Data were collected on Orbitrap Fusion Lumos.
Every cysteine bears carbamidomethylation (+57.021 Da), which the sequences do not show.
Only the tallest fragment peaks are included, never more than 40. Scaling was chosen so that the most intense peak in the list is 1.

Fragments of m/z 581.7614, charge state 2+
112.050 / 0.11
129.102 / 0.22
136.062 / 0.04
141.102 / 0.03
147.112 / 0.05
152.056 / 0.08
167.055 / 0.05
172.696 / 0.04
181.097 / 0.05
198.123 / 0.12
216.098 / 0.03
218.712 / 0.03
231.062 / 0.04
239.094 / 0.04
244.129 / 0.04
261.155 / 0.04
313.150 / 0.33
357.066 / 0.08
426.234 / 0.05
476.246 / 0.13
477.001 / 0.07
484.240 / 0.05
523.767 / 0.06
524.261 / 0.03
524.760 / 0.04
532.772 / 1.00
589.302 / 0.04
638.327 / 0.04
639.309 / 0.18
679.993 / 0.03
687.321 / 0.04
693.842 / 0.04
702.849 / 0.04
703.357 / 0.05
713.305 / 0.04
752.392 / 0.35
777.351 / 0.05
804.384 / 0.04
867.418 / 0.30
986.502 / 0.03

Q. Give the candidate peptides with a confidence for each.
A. S(ph)KDLYSQNK (confident)

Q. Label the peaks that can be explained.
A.
* 147.112 = y1
* 261.155 = y2
* 476.246 = y4
* 639.309 = y5
* 752.392 = y6
* 867.418 = y7
* 129.102 = y1-H2O
* 244.129 = y2-NH3
* 198.123 = b2-H3PO4
* 313.150 = b3-H3PO4
* 426.234 = b4-H3PO4
* 589.302 = b5-H3PO4
* 804.384 = b7-H3PO4
* 532.772 = parent-H3PO4 2+
* 216.098 = int SQ

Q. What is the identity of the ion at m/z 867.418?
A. The ion y7 gives the peak at m/z 867.418; it corresponds to the last 7 residues (DLYSQNK), charge 1+.

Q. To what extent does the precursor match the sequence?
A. The theoretical m/z is 581.7606, which gives an error of +1.3 ppm.

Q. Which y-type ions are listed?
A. y1, y2, y4, y5, y6 and y7.